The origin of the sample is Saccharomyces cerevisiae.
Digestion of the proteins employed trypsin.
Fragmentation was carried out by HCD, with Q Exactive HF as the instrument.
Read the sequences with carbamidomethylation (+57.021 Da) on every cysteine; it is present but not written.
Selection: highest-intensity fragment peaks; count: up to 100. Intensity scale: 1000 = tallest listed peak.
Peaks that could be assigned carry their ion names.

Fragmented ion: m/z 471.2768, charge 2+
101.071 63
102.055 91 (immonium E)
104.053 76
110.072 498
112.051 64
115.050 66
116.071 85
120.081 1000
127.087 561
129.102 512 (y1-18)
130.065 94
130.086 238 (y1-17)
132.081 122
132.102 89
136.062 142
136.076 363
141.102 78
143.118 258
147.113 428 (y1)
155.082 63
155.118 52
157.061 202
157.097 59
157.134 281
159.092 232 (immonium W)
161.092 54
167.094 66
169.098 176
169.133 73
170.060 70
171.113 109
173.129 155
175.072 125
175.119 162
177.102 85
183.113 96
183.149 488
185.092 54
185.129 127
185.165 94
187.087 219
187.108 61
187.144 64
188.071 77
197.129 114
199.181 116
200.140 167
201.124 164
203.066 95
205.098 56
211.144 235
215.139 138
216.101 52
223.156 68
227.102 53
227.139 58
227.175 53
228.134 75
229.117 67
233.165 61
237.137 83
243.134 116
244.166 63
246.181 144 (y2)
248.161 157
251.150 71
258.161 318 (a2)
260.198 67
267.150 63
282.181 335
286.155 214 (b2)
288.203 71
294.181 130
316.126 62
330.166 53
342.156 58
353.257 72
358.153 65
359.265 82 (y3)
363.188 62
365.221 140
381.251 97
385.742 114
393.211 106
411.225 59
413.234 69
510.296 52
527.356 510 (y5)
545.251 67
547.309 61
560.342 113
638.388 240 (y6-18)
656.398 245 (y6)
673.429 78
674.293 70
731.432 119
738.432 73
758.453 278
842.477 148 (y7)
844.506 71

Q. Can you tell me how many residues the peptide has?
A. 8 residues in total.

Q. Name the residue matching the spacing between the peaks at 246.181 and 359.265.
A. Difference 113.084, in line with leucine or isoleucine (L/I) (residue mass 113.084).

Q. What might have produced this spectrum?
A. VWEPALVK [secure]

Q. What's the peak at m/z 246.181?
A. The signal at m/z 246.181 is annotated y2: the last 2 residues (VK), charge 1+.